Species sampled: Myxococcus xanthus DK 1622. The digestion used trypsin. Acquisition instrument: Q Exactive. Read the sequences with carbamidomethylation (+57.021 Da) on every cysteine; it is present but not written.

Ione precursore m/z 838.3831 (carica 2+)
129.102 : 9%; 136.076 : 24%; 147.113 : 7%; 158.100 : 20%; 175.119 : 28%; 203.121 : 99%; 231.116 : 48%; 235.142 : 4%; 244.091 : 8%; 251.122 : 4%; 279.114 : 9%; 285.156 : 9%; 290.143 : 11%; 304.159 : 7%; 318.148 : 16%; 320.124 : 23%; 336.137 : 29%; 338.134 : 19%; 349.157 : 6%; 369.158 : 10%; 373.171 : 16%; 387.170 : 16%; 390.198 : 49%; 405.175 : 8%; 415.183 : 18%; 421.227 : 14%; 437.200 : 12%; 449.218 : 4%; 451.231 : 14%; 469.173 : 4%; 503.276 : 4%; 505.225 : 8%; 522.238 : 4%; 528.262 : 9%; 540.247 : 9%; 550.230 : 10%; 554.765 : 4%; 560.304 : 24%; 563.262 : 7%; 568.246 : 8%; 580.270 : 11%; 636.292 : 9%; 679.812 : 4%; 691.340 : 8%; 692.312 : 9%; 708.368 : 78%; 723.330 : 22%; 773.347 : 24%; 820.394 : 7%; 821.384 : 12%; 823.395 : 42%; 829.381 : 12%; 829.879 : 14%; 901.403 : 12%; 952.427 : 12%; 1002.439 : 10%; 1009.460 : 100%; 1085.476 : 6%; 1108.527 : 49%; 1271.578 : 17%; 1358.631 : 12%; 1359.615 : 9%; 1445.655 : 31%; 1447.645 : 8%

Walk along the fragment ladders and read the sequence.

The precursor, m/z 838.3831 with charge state 2+, has neutral mass 1674.752 Da.

From a start of water plus a proton (19.018), the y ions read from the C-terminal end:
y1 175.119: +156.101 = R
y2 304.159: +129.040 = E
y3 451.231: +147.072 = F
y4 580.270: +129.039 = E
y5 708.368: +128.098 = K
y6 823.395: +115.027 = maybe D
y7 952.427: +129.032 = E
y8 1009.460: +57.033 = G
y9 1108.527: +99.067 = V
y10 1271.578: +163.051 = Y
y12 1445.655: +174.077 = maybe S + S
Last y ion to MH+: 230.10 = a gap (could be E + T, or M + V, in either order)

The b series is read from the N-terminus and starts from a proton (1.007):
b2 231.116: +230.109 = a gap (could be E + T, or M + V, in either order)
b3 318.148: +87.032 = S
b4 405.175: +87.027 = S
b5 568.246: +163.071 = Y

What the steps support is [gap 230.109]SSYVGE[gap 115.027]KEFER; they leave the rest open.

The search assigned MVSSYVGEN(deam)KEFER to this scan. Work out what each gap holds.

- MV: calculated 230.109, observed 230.109
- N(deam): calculated 115.027, observed 115.027
Total: 1674.756 Da calculated, 1674.752 Da from the precursor.

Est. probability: 99%
Peaks accounted for:
mz,ion
136.076,immonium Y
175.119,y1
203.121,a2
231.116,b2
304.159,y2
318.148,b3
320.124,internal SSY-H2O
338.134,internal SSY
373.171,internal EN(deam)K
387.170,b4-H2O
405.175,b4
437.200,internal VSSY
451.231,y3
505.225,y8++
540.247,b10-NH3++
550.230,b5-H2O
554.765,y9++
568.246,b5
580.270,y4
636.292,y10++
679.812,y11++
691.340,y5-NH3
708.368,y5
723.330,y12++
823.395,y6
829.381,precursor-H2O++
829.879,precursor-NH3++
952.427,y7
1009.460,y8
1108.527,y9
1271.578,y10
1358.631,y11
1445.655,y12